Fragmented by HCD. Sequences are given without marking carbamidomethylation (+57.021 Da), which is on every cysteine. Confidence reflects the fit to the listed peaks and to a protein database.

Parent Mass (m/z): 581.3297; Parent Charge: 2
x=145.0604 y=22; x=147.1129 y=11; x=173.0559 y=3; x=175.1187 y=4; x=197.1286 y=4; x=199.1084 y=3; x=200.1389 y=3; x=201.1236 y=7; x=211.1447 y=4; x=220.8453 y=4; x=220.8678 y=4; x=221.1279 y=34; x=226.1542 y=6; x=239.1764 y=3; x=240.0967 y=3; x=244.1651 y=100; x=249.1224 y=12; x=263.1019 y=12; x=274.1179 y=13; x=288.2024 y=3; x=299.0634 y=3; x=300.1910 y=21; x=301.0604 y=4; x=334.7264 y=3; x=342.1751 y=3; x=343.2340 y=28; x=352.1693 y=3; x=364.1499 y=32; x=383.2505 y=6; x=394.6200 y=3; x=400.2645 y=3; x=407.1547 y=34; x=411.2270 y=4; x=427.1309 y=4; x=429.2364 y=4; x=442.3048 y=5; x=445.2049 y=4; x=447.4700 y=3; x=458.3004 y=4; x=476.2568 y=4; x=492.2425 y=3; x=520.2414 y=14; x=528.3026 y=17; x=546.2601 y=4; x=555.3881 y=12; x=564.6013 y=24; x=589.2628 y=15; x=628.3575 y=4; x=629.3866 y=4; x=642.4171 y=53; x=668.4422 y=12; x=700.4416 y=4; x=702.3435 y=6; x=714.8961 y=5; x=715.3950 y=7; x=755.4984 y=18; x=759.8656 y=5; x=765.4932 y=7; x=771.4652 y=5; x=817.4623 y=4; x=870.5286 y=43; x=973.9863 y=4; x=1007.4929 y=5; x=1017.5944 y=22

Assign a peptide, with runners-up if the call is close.
(carb)-TFDISLVVPK, 99%

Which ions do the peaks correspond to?
  244.1651 y_2
  642.4171 y_6
  870.5286 y_8
  407.1547 b_3
  343.2340 y_3
  145.0604 b_1
  1017.5944 y_9
  300.1910 int(SLV)
  755.4984 y_7
  589.2628 b_5-18
  520.2414 b_4
  274.1179 b_2-18
  555.3881 y_5
  263.1019 int(FD)
  147.1129 y_1
  201.1236 int(IS)
  702.3435 b_6-18
  226.1542 y_2-18
  442.3048 y_4
  429.2364 int(DISL)
  197.1286 int(VP)
  492.2425 a_4

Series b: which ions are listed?
b1, b3 and b4.

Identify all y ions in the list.
y1, y2, y3, y4, y5, y6, y7, y8 and y9.